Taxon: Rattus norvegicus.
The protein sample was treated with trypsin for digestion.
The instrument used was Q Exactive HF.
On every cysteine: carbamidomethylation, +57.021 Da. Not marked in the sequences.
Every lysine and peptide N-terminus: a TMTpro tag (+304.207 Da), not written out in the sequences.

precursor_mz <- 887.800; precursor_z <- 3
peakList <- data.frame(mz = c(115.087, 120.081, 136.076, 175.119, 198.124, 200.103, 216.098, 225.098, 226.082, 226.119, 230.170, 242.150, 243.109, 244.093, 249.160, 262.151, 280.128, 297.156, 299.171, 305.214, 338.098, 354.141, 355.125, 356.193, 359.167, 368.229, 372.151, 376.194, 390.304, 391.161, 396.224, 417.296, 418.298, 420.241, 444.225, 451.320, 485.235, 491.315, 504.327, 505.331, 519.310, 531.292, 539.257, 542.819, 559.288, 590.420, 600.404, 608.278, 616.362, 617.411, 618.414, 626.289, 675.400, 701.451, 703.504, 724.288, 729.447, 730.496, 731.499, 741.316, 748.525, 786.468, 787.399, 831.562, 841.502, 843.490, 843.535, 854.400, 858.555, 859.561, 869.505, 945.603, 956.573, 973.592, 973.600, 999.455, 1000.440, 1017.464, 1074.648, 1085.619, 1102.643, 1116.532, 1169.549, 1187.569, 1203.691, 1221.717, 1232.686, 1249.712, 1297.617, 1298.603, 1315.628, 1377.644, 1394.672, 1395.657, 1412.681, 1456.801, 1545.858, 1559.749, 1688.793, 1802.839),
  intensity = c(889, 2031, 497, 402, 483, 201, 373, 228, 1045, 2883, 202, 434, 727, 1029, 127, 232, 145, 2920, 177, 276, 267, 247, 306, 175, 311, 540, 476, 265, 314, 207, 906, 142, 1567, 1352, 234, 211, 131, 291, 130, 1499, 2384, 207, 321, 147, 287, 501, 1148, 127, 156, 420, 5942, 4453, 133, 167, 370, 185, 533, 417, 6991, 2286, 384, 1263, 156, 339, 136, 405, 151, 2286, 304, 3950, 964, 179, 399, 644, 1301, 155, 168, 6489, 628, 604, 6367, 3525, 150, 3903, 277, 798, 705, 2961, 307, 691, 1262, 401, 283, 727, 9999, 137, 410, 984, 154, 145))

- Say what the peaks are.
  175.12 = y1 +R | 262.15 = y2 +S | 376.19 = y3 +N | 539.26 = y4 +Y | 626.29 = y5 +S | 741.32 = y6 +D | 854.40 = y7 +I | 1017.46 = y8 +Y | 1116.53 = y9 +V | 1187.57 = y10 +A | 1315.63 = y11 +Q | 1412.68 = y12 +P | 1559.75 = y13 +F | 1688.79 = y14 +E | 1802.84 = y15 +N | 418.30 = b1 +I | 505.33 = b2 +S | 618.41 = b3 +L | 731.50 = b4 +L | 859.56 = b5 +Q | 973.60 = b6 +N | 1102.64 = b7 +E | 1249.71 = b8 +F | 1545.86 = b11 +PQA | 359.17 = y3-NH3 | 608.28 = y5-H2O | 724.29 = y6-NH3 | 999.46 = y8-H2O | 1000.44 = y8-NH3 | 1169.55 = y10-H2O | 1297.62 = y11-H2O | 1298.60 = y11-NH3 | 1394.67 = y12-H2O | 1395.66 = y12-NH3 | 600.40 = b3-H2O | 956.57 = b6-NH3 | 1085.62 = b7-NH3 | 1232.69 = b8-NH3 | 1456.80 = b10-H2O | 390.30 = a1 | 590.42 = a3 | 703.50 = a4 | 831.56 = a5 | 945.60 = a6 | 1074.65 = a7 | 1221.72 = a8 | 198.12 = internal-PQ-CO | 200.10 = internal-QA | 216.10 = internal-NE-CO | 226.08 = internal-NE-H2O | 226.12 = internal-PQ | 242.15 = internal-LQ | 243.11 = internal-QN | 244.09 = internal-NE | 297.16 = internal-PQA | 299.17 = internal-QAV | 354.14 = internal-QNE-H2O | 356.19 = internal-LQN | 372.15 = internal-QNE | 391.16 = internal-NEF | 396.22 = internal-PQAV | 444.23 = internal-FPQA | 485.24 = internal-LQNE | 559.29 = internal-PQAVY | 120.08 = imm. F | 136.08 = imm. Y | 305.21 = whole tag

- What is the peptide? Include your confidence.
  ISLLQNEFPQAVYIDSYNSR
Certainty: secure

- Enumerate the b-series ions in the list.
  b1, b2, b3, b4, b5, b6, b7, b8 and b11.